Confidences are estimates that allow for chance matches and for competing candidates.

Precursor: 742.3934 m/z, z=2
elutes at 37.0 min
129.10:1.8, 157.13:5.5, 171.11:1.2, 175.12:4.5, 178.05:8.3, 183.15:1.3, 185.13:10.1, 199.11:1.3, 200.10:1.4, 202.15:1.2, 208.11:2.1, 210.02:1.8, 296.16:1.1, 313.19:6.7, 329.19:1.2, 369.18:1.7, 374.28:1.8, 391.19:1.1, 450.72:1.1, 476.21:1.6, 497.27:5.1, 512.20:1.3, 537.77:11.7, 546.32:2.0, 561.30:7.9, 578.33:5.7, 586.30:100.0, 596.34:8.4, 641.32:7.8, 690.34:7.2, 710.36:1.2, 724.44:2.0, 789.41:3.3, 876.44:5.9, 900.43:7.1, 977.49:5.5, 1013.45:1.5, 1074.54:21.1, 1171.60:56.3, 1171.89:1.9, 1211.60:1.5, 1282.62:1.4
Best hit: LAQPPTSVEGLSER (confident)
Calculated monoisotopic mass: 1482.7678 Da; Precursor error: +3.0 ppm; Bonds covered: 10 of 13; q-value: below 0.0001; Protein match: Chromosome segregation-related protein (RAM_07990, A0A9R0NT11); Neutral mass: 1482.772 Da; Order not shown by the fragments: L1-A2, G10-L11, S12-E13
Assignments: y11++ at 586.30, y11 at 1171.60, y10 at 1074.54, y10++ at 537.77, b2 at 185.13, y5 at 561.30, y12-H2O++ at 641.32, y6 at 690.34, b3 at 313.19, y8 at 876.44, a2 at 157.13, y9 at 977.49, y1 at 175.12, y7 at 789.41, internal-AQ at 200.10, y12-NH3 at 1282.62, internal-PT at 199.11, internal-GL at 171.11, b3-NH3 at 296.16, y3 at 391.19

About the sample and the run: The sample material stems from Amycolatopsis mediterranei S699. Conditions of this sample: material: cells. Enzyme: trypsin. Spectra from Q Exactive.